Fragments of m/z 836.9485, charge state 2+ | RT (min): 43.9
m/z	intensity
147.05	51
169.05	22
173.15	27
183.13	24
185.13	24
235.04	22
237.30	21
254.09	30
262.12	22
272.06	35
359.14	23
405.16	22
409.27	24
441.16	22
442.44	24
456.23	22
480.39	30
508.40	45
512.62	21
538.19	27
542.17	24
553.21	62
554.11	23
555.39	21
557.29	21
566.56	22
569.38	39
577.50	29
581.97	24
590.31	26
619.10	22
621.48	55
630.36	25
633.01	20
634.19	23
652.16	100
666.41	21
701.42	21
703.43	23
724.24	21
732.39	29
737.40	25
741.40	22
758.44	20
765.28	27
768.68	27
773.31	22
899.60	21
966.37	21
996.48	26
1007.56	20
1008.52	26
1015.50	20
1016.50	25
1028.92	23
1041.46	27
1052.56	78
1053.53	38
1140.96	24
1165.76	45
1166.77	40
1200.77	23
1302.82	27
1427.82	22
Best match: TGLVHISEVAQEYVK
Confidence: high
PTMs: none
Chemical formula: C75H121N19O24
Theoretical neutral mass: 1671.8832 Da
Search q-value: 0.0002
Source protein: RNA binding S1 domain protein (Ccel_3080, B8I046)
Organism: Ruminiclostridium cellulolyticum
Precursor neutral mass: 1671.882 Da
Order taken from the database: T1-L3, S7-V9
Peaks accounted for: 147.05 -> y1, 409.27 -> y3, 538.19 -> y4, 666.41 -> y5, 737.40 -> y6, 1052.56 -> y9, 1165.76 -> y10, 1302.82 -> y11, 652.16 -> y11++, 701.42 -> y12++, 272.06 -> b3, 508.40 -> b5, 621.48 -> b6, 1007.56 -> b10, 633.01 -> b12++, 1427.82 -> b13, 254.09 -> b3-H2O, 480.39 -> a5, 1053.53 -> y9 iso1, 1166.77 -> y10 iso1

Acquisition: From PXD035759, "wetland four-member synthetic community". Proteolysis was carried out with trypsin. Mass spectrometer: LTQ Orbitrap Elite. Fragmentation method: HCD. Fragment masses are of low resolution, good to about 0.5 m/z.